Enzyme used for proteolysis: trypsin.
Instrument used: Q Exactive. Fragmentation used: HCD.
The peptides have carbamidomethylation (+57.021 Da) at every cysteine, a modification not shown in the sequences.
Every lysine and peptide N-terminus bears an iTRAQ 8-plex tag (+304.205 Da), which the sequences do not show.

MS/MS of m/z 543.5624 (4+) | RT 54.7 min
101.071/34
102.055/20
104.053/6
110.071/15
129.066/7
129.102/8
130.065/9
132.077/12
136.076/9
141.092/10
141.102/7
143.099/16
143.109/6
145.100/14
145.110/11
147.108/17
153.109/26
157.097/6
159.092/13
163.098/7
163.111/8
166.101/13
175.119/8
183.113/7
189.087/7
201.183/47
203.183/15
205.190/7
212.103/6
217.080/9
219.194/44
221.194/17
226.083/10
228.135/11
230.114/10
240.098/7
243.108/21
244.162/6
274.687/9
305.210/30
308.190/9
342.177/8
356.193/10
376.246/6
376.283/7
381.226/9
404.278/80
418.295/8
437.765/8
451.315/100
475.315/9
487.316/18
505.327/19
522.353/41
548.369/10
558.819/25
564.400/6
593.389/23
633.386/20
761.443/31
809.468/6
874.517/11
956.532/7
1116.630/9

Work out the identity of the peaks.
y1 at 451.315, y2 at 522.353, y3 at 593.389, y5 at 809.468, y6 at 956.532, b1 at 404.278, b2 at 505.327, b3 at 633.386, b4 at 761.443, b5 at 874.517, b7 at 1116.630, b2-H2O at 487.316, a1 at 376.283, internal NQV at 342.177, internal QLN at 356.193, imm. Q at 101.071, imm. E at 102.055, intact tag at 305.210

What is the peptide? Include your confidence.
{"VTQQLNQVFSEAAK": "99%"}

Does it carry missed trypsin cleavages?
Zero.

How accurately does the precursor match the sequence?
The mass error is -0.1 ppm, as the calculated m/z is 543.5625.

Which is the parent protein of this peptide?
GMP reductase (PCOR1329_LOCUS67150, A0ABN9WGI8, Prorocentrum cordatum), residues 97 to 110.